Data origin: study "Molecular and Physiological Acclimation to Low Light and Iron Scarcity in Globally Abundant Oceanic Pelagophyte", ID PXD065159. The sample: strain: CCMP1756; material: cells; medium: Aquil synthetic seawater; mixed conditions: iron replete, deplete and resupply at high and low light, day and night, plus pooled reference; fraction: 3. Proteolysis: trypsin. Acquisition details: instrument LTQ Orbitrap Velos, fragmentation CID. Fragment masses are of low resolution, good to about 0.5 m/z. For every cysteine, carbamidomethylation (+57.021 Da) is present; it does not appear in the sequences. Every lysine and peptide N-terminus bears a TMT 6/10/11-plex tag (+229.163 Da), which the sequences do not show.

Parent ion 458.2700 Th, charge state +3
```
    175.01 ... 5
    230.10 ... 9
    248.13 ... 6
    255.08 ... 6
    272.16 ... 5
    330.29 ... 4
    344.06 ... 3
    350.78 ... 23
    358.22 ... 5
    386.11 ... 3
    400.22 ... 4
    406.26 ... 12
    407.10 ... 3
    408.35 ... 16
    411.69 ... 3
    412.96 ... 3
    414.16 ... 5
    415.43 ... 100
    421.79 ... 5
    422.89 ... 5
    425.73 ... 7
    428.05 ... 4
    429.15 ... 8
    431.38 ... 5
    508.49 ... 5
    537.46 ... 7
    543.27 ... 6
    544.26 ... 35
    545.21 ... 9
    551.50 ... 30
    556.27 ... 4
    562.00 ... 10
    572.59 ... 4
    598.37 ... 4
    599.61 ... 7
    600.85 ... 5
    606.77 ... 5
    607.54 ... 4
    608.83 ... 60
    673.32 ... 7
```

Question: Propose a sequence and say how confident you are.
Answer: QADEAKPR [99%]

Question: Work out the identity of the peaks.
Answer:
m/z 175.01: y1
m/z 255.08: y2-NH3
m/z 272.16: y2
m/z 330.29: a1
m/z 350.78: y4(2+)
m/z 358.22: b1
m/z 406.26: y5-H2O(2+)
m/z 415.43: y5(2+)
m/z 429.15: b2
m/z 544.26: b3
m/z 545.21: b3 13C
m/z 551.50: b6(2+)
m/z 673.32: b4